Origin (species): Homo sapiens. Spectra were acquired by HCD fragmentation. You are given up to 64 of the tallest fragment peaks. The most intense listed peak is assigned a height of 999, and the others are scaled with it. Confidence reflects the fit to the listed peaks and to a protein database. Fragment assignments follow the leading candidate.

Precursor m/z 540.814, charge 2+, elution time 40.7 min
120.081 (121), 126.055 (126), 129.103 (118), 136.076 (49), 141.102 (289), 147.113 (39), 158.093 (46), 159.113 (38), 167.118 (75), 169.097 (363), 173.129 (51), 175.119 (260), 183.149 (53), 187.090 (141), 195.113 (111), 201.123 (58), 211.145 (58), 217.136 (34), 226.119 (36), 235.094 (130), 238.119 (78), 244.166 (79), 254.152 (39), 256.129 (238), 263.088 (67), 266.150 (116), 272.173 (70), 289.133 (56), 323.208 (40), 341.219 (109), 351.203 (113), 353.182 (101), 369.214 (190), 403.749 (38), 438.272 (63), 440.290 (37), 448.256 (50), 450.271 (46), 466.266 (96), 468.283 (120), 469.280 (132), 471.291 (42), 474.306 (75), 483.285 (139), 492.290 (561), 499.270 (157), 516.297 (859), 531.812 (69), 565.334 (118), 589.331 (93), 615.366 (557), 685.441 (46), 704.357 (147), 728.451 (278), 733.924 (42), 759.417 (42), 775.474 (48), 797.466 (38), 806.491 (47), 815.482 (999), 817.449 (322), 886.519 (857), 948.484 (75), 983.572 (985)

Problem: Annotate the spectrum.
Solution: {"175.119": "y1 +R", "516.297": "y4 +PLM", "615.366": "y5 +V", "728.451": "y6 +I", "815.482": "y7 +S", "886.519": "y8 +A", "983.572": "y9 +P", "492.290": "y9^2", "195.113": "b2 +PP", "266.150": "b3 +A", "353.182": "b4 +S", "466.266": "b5 +I", "565.334": "b6 +V", "775.474": "b8 +PL", "158.093": "y1-17", "289.133": "y2-17", "499.270": "y4-17", "797.466": "y7-18", "483.285": "y9-18^2", "448.256": "b5-18", "167.118": "a2", "438.272": "a5", "531.812": "parent-18^2", "141.102": "internal-PA-28", "169.097": "internal-PA", "173.129": "internal-SI-28", "183.149": "internal-PL-28", "201.123": "internal-SI", "211.145": "internal-PL", "238.119": "internal-PAS-18", "256.129": "internal-PAS", "369.214": "internal-PASI", "468.283": "internal-PASIV"}

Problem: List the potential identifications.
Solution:
* PPASIVPLMR [0.99]

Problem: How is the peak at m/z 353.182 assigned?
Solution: Identity of m/z 353.182: b4 - the first 4 residues (PPAS), charge 1+.

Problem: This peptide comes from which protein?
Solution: Serine/threonine-protein kinase PAK 4 (PAK4, O96013), residues 577 to 586.